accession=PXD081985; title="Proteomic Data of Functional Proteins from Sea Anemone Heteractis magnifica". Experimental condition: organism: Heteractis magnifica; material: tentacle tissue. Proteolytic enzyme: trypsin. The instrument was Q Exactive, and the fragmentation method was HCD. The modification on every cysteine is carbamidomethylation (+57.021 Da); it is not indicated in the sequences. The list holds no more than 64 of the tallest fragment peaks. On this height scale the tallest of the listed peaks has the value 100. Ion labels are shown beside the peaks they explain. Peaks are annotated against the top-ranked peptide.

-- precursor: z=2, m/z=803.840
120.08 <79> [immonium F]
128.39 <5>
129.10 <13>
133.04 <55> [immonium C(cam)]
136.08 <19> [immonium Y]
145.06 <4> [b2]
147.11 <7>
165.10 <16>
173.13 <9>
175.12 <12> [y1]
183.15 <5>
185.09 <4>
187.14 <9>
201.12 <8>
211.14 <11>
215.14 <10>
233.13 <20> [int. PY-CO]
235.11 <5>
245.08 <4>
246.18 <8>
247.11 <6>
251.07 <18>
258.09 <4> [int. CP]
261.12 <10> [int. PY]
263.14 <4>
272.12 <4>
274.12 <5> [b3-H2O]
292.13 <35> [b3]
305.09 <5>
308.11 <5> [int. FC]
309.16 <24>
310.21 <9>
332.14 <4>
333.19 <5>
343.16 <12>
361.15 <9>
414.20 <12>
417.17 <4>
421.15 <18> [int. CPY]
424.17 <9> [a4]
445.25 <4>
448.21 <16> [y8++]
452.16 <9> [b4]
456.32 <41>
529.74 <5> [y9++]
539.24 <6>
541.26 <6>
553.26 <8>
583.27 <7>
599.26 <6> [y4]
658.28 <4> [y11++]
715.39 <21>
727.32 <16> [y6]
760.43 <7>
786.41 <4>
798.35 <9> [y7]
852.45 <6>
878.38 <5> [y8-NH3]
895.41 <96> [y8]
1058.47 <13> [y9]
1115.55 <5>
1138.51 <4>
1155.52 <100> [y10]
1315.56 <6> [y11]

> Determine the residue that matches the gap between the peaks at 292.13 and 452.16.
Measured gap 160.03 versus residue mass 160.03: a match to cysteine (C) with carbamidomethylation.

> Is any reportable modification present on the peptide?
No, there is none to report.

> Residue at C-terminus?
The residue is arginine (R).

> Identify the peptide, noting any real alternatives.
SGFCPYPAGATCYR - 0.99